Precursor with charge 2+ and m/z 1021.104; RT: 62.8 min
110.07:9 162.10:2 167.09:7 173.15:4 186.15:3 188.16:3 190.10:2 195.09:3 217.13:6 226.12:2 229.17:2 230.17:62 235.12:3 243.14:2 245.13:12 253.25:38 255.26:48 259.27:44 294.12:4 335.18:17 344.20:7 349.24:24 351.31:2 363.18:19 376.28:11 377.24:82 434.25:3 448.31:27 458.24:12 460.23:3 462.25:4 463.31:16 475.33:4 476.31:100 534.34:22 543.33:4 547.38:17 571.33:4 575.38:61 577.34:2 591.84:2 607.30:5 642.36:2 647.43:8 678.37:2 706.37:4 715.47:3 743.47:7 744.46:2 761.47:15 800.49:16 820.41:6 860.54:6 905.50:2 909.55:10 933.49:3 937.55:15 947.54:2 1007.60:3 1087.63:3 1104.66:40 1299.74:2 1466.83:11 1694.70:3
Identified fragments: y1 +K[+229.1629] 376.28, y2 +S 463.31, y3 +A 534.34, y4 +I 647.43, y5 +N 761.47, y6 +V 860.54, y7 +F 1007.60, y8 +P 1104.66, y12 1466.83, b1 +[+229.1629]-F 377.24, b2 +V 476.31, b3 +V 575.38, b5 +PA 743.47, b6 +G 800.49, b7 +H 937.55, y8-17 1087.63, a1 349.24, a2 448.31, a3 547.38, a5 715.47, a7 909.55, internal-GH-28 167.09, internal-GH 195.09, internal-PF-28 217.13, internal-PAG 226.12, internal-HP 235.12, internal-PF 245.13, internal-PFV 344.20, internal-PAGH 363.18, internal-PFVN 458.24, internal-PAGHP 460.23, internal-PFVNI 571.33, internal-PAGHPF 607.30, internal-PFVNIA 642.36, Imm-H 110.07, intact tag 230.17
Peptide: [+229.1629]-FVVPAGHPFVNIASK[+229.1629] [0.99]
Modifications: a TMT 6/10/11-plex tag on the N-terminus and a TMT 6/10/11-plex tag on K15; Matched intensity: 75%; Bond coverage: 13 of 14; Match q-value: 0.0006; Organism: Pisum sativum; Measured neutral mass: 2040.193 Da; Cleavage: one end was not made by the enzyme; Residues the ladder does not order: P4-A5

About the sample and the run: Sample organism: Lathyrus oleraceus subsp. oleraceus. The sample: material: seed protein isolate. Cleaved with trypsin. MS instrument: Q Exactive.